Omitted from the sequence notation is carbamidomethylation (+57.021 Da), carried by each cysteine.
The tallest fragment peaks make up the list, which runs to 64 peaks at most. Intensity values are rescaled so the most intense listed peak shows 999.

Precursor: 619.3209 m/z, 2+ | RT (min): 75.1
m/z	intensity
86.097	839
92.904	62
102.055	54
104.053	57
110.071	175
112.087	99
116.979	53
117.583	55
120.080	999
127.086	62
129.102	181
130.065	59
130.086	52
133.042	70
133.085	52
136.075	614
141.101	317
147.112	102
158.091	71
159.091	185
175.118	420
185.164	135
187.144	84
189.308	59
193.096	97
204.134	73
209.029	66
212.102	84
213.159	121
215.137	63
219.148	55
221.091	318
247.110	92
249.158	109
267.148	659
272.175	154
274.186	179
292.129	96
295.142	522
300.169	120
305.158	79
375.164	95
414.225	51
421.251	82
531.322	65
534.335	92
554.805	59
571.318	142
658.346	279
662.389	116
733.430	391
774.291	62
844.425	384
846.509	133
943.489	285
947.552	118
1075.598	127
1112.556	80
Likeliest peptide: FFVWSPAEVR
Reliability: 99%
PTMs: none
Theoretical neutral mass: 1236.6291 Da
Error: -1.5 ppm
Explained intensity: 42%
From protein: DUF255 domain-containing protein (NITMOv2_2100, A0A0K2GD45)
Protein positions: 333-342
Peak identities:
175.12	y1
274.19	y2
571.32	y5
658.35	y6
844.43	y7
943.49	y8
295.14	b2
158.09	y1-NH3
267.15	a2
102.06	imm(E)
112.09	imm(R-NH3)
120.08	imm(F)
159.09	imm(W)
Likely co-fragmented peptide: YGATLAQIVFR, charge 2, m/z 619.85; its peaks: b2 221.09, b3 292.13, y3 421.25, y4 534.34, y6 733.43, y7 846.51

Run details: The sample derives from Nitrospira moscoviensis. Experimental condition: run type: fraction series; strain: M-1; genome: NZ_CP011801.1; material: cells; medium: NOB mineral salts medium with nitrite; setting: membrane bioreactor, steady state; extract: soluble protein fraction, high pH reversed-phase fractionated; fraction: high pH fraction 8. Protein digestion was performed with trypsin. MS instrument: Q Exactive.